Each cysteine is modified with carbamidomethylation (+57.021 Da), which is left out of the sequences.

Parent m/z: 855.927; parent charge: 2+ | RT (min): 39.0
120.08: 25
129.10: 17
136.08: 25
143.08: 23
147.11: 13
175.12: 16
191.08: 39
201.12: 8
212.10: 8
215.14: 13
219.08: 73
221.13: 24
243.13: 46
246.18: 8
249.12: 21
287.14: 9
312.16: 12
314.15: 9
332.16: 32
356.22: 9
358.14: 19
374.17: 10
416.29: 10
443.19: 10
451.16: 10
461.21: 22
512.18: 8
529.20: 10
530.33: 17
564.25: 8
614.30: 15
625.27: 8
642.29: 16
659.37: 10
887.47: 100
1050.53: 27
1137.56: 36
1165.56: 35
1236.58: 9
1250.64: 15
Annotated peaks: 147.11 y1 +K, 246.18 y2 +V, 416.29 y4 +GI, 530.33 y5 +N, 659.37 y6 +E, 887.47 y8 +PM, 1050.53 y9 +Y, 1137.56 y10 +S, 1250.64 y11 +L, 219.08 b2 +SM, 332.16 b3 +L, 461.21 b4 +E, 129.10 y1-H2O, 314.15 b3-H2O, 443.19 b4-H2O, 191.08 a2, 201.12 internal-LS, 215.14 internal-LE-CO, 243.13 internal-LE, 356.22 internal-LEL, 358.14 internal-PME, 374.17 internal-MLE, 642.29 internal-PMENGI, 136.08 imm. Y
Best candidate: SMLELSYPMENGIVK
P(correct): 0.99
Other candidates: nothing close
Matched intensity: 71% | Backbone bonds with an ion: 11 of 14 | Source protein: Actin protein 2 B (EmuJ_000801400, A0A068YDY9) | Position in protein: 68-82 | Measured neutral mass: 1709.839 Da

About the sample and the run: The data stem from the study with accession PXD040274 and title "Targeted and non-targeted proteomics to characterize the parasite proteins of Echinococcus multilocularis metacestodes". Sample: Echinococcus multilocularis. Experimental condition: material: metacestode vesicle tissue; method: nanoLC C18, Q Exactive, data-dependent label-free. Proteins were cut into peptides with trypsin. Fragmentation used: HCD.